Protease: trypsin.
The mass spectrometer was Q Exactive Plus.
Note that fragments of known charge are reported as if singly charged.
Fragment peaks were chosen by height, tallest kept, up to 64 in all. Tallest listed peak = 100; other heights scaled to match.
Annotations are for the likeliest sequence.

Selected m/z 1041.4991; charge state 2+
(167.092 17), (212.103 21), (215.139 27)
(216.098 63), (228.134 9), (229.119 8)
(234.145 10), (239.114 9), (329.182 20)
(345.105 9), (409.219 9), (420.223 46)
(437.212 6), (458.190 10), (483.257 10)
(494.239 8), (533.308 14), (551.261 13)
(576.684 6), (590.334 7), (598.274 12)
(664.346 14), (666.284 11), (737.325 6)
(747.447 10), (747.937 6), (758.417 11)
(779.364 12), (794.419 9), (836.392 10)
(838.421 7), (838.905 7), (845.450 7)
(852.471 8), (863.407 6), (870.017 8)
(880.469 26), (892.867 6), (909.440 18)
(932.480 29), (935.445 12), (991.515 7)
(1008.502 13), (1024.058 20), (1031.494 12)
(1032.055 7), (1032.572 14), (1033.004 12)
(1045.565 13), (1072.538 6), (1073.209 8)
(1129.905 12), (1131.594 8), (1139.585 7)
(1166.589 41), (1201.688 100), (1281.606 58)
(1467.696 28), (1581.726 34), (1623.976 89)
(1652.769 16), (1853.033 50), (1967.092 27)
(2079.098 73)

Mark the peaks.
b2 at 216.098, y11 at 1281.606, y3 at 420.223, y10 at 1166.589, y13 at 1581.726, y12 at 1467.696, b3 at 329.182, y7 at 909.440, y14 at 1652.769, y4 at 533.308, y8 at 1008.502, b6-NH3 at 598.274, b5-H2O at 483.257, y2 at 234.145, y6 at 794.419

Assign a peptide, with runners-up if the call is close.
TNLTANWDGTVDNFIWSK
P(correct): 0.99
Alternative assignments: n/a

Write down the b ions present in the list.
b2 and b3.